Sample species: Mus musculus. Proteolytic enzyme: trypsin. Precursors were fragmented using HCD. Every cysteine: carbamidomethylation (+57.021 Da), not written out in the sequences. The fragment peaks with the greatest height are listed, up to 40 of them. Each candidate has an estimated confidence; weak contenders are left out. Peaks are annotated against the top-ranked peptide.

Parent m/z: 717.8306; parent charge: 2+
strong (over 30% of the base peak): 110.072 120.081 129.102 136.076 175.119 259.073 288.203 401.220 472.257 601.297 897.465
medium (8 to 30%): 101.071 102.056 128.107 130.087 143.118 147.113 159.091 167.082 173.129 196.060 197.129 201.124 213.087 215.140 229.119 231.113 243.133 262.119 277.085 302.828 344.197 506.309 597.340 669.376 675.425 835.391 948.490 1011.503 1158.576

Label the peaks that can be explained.
102.056 [a1], 120.081 [F immonium], 136.076 [Y immonium], 175.119 [y1], 213.087 [b2-CH4SO], 259.073 [b2-H2O], 262.119 [int(FN)], 277.085 [b2], 506.309 [y4], 669.376 [y5], 897.465 [y7], 1011.503 [y8], 1158.576 [y9]

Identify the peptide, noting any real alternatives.
EM[Oxidation]FNPMYALFR, probability 0.99

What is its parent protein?
E3 ubiquitin-protein ligase HUWE1 (Huwe1, Q7TMY8), residues 4075 to 4085.